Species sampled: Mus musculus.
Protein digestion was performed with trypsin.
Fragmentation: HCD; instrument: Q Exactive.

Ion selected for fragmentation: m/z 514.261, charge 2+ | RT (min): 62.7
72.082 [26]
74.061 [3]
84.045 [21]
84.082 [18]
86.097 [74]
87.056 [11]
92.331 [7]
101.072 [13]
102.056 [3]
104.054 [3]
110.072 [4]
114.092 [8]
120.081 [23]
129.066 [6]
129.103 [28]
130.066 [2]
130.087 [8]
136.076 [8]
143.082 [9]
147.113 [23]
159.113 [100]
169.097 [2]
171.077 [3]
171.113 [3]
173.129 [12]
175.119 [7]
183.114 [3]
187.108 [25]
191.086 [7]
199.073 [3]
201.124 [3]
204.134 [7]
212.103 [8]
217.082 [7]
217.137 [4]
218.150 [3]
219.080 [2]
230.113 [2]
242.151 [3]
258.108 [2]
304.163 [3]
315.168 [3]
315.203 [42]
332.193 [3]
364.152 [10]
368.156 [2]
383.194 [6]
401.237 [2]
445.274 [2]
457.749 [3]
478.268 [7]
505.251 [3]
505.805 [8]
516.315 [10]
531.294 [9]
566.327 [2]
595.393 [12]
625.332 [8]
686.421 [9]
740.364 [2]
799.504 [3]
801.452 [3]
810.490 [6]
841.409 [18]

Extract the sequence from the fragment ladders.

The precursor appears at m/z 514.261 with charge 2+; its neutral mass is 1026.507 Da.

Reading from the C-terminal end, the y series starts at water plus a proton (19.018):
y1 147.113: +128.095 = K
y2 218.150: +71.037 = A
y3 315.203: +97.053 = P
y4 478.268: +163.065 = Y
y5 625.332: +147.064 = F
y6 740.364: +115.032 = D
y7 841.409: +101.045 = T
Subtracting the last y ion from MH+: 186.11 = a gap (could be S + V, in either order)

So far the sequence reads <gap 186.11>TDFYPAK, with masses in place of the unread parts.

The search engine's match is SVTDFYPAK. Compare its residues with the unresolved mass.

SV accounts for the 186.11 gap (calc. 186.100).
Calculated mass 1026.502 Da; observed 1026.507 Da.

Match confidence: 0.99
Ions assigned: 72.08 [Imm-V] | 74.06 [Imm-T] | 84.08 [Imm-K-NH3] | 120.08 [Imm-F] | 129.10 [y1-H2O+] | 130.09 [y1-NH3+] | 136.08 [Imm-Y] | 147.11 [y1+] | 159.11 [a2+] | 169.10 [b2-H2O+] | 187.11 [b2+] | 199.07 [int(TD-H2O)] | 201.12 [y2-NH3+] | 217.08 [int(TD)] | 218.15 [y2+] | 315.20 [y3+] | 364.15 [int(TDF)] | 478.27 [y4+] | 505.25 [parent-H2O++] | 625.33 [y5+] | 740.36 [y6+] | 841.41 [y7+]